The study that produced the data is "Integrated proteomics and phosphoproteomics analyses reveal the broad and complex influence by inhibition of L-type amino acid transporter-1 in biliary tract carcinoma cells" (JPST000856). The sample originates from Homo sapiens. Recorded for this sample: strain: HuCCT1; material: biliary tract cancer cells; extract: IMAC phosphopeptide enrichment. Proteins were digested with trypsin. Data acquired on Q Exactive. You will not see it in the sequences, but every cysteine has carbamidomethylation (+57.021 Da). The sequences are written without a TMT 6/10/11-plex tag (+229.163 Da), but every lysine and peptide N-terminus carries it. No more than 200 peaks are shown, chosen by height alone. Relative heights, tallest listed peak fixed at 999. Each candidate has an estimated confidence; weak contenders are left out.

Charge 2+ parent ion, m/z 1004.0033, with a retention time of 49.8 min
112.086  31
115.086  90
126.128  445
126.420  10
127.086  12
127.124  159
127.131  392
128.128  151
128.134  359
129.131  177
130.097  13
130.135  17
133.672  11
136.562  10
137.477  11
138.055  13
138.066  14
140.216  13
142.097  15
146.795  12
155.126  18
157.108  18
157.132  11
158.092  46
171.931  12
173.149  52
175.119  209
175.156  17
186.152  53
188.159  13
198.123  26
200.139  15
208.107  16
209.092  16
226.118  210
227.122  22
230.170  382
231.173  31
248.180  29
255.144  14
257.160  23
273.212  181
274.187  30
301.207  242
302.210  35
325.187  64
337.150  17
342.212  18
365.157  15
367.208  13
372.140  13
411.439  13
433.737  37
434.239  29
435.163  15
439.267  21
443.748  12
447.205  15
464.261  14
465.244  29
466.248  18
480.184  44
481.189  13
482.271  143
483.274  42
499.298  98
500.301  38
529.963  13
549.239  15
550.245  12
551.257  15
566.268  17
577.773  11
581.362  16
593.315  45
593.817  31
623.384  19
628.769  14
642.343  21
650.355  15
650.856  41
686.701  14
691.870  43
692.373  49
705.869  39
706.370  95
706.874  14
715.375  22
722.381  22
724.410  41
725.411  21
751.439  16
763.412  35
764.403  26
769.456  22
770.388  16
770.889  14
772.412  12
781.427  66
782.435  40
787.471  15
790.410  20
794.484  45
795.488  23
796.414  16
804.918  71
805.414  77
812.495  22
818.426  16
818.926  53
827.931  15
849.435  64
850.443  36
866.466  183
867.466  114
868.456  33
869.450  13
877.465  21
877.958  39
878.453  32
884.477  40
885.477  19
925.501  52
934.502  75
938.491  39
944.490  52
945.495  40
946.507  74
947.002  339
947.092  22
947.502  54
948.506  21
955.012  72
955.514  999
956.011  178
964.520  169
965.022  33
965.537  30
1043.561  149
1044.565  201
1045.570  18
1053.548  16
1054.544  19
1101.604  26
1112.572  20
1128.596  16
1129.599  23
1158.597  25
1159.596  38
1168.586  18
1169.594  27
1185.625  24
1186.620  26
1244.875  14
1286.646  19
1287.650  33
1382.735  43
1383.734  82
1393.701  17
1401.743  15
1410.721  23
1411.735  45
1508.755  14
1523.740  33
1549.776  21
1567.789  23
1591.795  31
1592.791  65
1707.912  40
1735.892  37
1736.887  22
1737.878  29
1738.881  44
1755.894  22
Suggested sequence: APS[Phospho]RQDVYGPQPQVR (0.99)
Modified residues: phosphorylation on S3
Chemical formula: C81[13C]4H137N25[15N]O28P
Calculated mass: 2005.9938 Da
Measured neutral mass: 2005.992 Da
Residues the ladder does not order: P2-R4, P10-Q11, P12-Q13
Ion assignments: Imm-R-NH3 (112.086), reporter (126.128), reporter (127.124), reporter (127.131), reporter (128.128), reporter (128.134), reporter (129.131), reporter (130.135), y1-H2O (157.108), y1-NH3 (158.092), y1 (175.119), whole tag (230.170), whole tag iso1 (231.173), y2-NH3 (257.160), a1 (273.212), y2 (274.187), b1 (301.207), b1 iso1 (302.210), internal-PQV (325.187), y4-NH3 (482.271), y4-NH3 iso1 (483.274), y4 (499.298), y4 iso1 (500.301), b9-H3PO4(2+) (593.315), b9-H3PO4(2+) iso1 (593.817), b4-H3PO4 (623.384), b11-H3PO4(2+) (705.869), y6 (724.410), y6 iso1 (725.411), b5-H3PO4 (751.439), y7-NH3 (764.403), y7 (781.427), y7 iso1 (782.435), y14-H3PO4(2+) (804.918), y14-H3PO4(2+) iso1 (805.414), b13-H3PO4(2+) (818.426), b6-H3PO4 (866.466), b6-H3PO4 iso1 (867.466), y8 (944.490), y8 iso1 (945.495), precursor-H3PO4(2+) (955.012), b7-H3PO4 (965.537), y9 (1043.561), b8-H3PO4 (1128.596), y10 (1158.597), b9-H3PO4 (1185.625), b9-H3PO4 iso1 (1186.620), y11 (1286.646), b11-H3PO4 (1410.721)